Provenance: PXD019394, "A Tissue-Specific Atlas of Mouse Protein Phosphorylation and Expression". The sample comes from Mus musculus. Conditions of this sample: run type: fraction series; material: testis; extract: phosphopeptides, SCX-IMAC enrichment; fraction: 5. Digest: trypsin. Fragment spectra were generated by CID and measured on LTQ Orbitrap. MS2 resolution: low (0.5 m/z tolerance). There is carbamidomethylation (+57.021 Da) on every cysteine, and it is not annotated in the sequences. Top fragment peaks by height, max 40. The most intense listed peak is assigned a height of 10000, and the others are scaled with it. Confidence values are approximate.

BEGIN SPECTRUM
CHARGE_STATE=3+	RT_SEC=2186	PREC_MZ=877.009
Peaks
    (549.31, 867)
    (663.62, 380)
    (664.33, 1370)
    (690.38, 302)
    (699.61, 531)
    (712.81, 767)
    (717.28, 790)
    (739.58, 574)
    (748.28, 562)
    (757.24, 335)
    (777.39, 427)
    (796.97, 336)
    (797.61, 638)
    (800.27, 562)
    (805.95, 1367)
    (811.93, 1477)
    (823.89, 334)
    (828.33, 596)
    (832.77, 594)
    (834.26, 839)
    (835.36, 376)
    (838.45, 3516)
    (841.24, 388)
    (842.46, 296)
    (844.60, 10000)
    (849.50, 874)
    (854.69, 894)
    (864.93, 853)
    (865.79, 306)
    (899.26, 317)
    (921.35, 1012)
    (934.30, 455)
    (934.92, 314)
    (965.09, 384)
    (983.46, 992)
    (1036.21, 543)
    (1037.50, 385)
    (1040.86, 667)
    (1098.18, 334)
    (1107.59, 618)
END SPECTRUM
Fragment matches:
ion	m/z
parent-H3PO4(3+)	844.60
y6	664.33
b14-H3PO4(2+)	805.95
y9	921.35
b8 or b17(2+)	983.46
b14(2+)	854.69
b15-H3PO4(2+)	849.50
y5	549.31
y8	834.26
b12-H3PO4(2+)	712.81
y11	1107.59
b13-H3PO4(2+)	748.28
y7	777.39
y8 iso1	835.36
y15(2+)	823.89
Top candidate: T(+79.97)CEGRLSVDS(+79.97)QEADSGLDSGTER
Confidence: 50%
Alternative assignments: TCEGRLS(+79.97)VDS(+79.97)QEADSGLDSGTER (20%); T(+79.97)CEGRLS(+79.97)VDSQEADSGLDSGTER (15%)
The fragments leave the site open.
From protein: Rho guanine nucleotide exchange factor 11 (Arhgef11, Q68FM7); Position in protein: 247-269; Species: Mus musculus